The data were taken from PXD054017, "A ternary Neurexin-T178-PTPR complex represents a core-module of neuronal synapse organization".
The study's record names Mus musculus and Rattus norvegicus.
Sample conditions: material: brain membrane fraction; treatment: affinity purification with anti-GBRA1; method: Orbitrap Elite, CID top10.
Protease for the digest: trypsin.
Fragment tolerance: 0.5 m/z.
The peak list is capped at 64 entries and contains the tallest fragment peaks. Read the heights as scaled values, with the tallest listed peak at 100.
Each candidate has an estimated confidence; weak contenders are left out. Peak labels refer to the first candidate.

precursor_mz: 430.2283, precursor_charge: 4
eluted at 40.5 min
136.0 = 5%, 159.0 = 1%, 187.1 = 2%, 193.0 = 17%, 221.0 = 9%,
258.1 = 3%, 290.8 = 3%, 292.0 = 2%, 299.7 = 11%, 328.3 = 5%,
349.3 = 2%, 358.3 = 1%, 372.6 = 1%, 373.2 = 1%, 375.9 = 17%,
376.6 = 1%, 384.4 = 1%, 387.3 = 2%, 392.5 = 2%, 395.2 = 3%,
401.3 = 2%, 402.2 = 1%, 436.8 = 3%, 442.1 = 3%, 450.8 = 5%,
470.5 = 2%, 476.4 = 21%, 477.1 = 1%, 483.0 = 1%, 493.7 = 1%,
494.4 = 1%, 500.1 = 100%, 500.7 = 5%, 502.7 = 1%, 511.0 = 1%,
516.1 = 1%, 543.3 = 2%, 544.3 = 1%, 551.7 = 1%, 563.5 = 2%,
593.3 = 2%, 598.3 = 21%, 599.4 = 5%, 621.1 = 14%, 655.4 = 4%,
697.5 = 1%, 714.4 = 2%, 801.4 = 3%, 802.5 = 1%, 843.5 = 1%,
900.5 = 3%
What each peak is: 598.3 = y5; 299.7 = y5^2; 349.3 = y6^2 +V; 442.1 = y8^2 +SV; 563.5 = y10^2 +GK(+57.02); 375.9 = y10^3; 621.1 = y11^2 +D; 476.4 = y12^3 +W; 500.1 = y13^3 +A; 221.0 = b2 +GY; 193.0 = a2; 136.0 = imm Y; 599.4 = y5 M+1
Best candidate: GYAWDGK(+57.02)SVVPEKPK
Assignment confidence: 65%
Neutral mass: 1716.884 Da